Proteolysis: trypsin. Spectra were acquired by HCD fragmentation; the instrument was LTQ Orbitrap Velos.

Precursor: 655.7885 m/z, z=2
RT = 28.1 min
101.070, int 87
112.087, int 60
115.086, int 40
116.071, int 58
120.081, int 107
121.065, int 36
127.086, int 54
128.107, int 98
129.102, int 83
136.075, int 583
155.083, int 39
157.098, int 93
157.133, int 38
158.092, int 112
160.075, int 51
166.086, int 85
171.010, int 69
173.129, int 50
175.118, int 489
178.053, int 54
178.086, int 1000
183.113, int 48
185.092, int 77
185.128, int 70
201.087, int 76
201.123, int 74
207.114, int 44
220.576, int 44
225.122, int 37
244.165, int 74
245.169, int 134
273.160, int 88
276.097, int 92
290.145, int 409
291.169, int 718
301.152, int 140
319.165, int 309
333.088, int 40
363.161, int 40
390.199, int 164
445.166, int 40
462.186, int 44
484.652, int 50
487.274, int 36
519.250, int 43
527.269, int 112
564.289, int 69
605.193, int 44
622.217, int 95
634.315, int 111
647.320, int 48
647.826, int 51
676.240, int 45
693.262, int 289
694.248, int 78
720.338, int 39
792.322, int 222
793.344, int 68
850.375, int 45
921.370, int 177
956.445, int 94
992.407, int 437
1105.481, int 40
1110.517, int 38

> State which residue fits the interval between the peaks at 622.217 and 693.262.
Observed difference: 71.045. Matching residue: alanine (A). Residue mass: 71.037.

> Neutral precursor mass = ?
1309.562 Da, the result of (m/z minus 1.00728) times 2.

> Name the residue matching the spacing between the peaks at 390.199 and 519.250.
Spacing 129.051 -> glutamate (E), residue mass 129.043.

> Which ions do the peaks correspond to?
mz,ion
175.118,y1+
290.145,y2+
462.186,y4+
622.217,y5+
693.262,y6+
792.322,y7+
921.370,y8+
992.407,y9+
1105.481,y10+
319.165,b2+
390.199,b3+
519.250,b4+
158.092,y1-NH3+
445.166,y4-NH3+
605.193,y5-NH3+
676.240,y6-NH3+
301.152,b2-H2O+
178.086,a1+
291.169,a2+
157.133,internal LA-CO
185.128,internal LA
201.087,internal AE
333.088,internal C[+57.0215]GD
112.087,imm(R-NH3)
136.075,imm(Y)

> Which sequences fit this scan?
[+42.0106]-YLAEVAC[+57.0215]GDDR (0.85)

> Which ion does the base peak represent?
m/z 178.086 is a1+: the first residue (Y), charge 1+, minus CO.

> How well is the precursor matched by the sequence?
The theoretical value, m/z 655.7877, yields a relative error of +1.2 ppm.

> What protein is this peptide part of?
14-3-3 protein theta (Ywhaq, P68254), residues 128 to 138.

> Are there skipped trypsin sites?
Zero.